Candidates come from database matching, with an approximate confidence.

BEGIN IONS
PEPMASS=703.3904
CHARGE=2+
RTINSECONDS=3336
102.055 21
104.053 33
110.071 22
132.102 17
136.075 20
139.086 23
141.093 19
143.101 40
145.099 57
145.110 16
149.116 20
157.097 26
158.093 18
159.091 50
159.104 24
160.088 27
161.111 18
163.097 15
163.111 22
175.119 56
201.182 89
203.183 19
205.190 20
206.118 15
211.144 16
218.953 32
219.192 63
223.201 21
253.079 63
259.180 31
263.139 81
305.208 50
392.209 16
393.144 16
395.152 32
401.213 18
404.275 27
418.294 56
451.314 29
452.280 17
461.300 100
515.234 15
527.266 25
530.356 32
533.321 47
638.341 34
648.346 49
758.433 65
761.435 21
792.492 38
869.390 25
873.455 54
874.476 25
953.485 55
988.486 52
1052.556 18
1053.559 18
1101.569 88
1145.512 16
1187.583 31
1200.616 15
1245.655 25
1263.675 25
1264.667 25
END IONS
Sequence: [+304.2054]-LDDLLNWGR (confidence 99%)
Modifications: an iTRAQ 8-plex tag on the N-terminus; Formula: C56[13C]7H100N17[15N]O18; Share of listed intensity explained: 22%; Cleavages seen: 5 of 8; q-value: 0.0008; Observed mass: 1404.766 Da; Residues whose order the peaks leave open: L5-G8
Assignments: 158.093 [y(1)-NH3], 159.091 [imm(W)], 175.119 [y(1)], 418.294 [b(1)], 515.234 [y(4)-NH3], 533.321 [b(2)], 648.346 [b(3)], 758.433 [y(6)], 761.435 [b(4)], 873.455 [y(7)], 988.486 [y(8)]

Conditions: Material from Penaeus vannamei was analysed. Conditions of this sample: material: hepatopancreas; treatment: white spot syndrome virus infection; time: 12 h post infection. Protease: trypsin. The measurements were made on Q Exactive HF.